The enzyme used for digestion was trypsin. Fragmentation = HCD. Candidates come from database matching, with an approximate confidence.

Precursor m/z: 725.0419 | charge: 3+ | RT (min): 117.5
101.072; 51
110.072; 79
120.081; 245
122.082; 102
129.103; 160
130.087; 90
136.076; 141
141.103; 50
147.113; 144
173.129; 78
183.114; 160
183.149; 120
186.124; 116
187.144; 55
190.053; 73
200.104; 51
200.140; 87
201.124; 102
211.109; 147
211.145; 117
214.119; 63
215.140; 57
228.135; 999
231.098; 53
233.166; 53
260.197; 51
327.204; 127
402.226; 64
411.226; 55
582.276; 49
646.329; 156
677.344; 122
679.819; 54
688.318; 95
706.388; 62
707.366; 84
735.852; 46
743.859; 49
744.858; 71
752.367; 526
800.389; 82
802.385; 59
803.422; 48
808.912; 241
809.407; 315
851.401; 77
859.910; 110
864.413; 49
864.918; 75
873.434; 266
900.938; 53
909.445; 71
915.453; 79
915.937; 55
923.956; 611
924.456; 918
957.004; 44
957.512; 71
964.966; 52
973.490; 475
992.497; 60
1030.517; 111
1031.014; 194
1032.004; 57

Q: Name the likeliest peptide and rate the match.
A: INVTEIPDTLREDQMRDK
Match confidence: firm
Alternative assignments: nothing close

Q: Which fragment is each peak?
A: [(101.072, "imm Q"), (129.103, "y(1)-H2O"), (130.087, "y(1)-NH3"), (147.113, "y(1)"), (173.129, "internal-VT-CO"), (183.114, "internal-VT-H2O"), (183.149, "internal-IP-CO"), (186.124, "internal-NV-CO"), (187.144, "internal-TL-CO"), (200.140, "a(2)"), (201.124, "internal-VT"), (211.109, "b(2)-NH3"), (211.145, "internal-IP"), (214.119, "internal-NV"), (215.140, "internal-TL"), (228.135, "b(2)"), (231.098, "internal-TE"), (327.204, "b(3)"), (411.226, "b(4)-NH3"), (646.329, "y(10)²⁺"), (677.344, "y(5)"), (743.859, "y(12)-NH3²⁺"), (752.367, "y(12)²⁺"), (808.912, "y(13)²⁺"), (809.407, "y(13)²⁺ M+1"), (864.918, "y(14)-NH3²⁺"), (873.434, "y(14)²⁺"), (923.956, "y(15)²⁺"), (924.456, "y(15)²⁺ M+1"), (973.490, "y(16)²⁺"), (1030.517, "y(17)²⁺"), (1031.014, "y(17)²⁺ M+1")]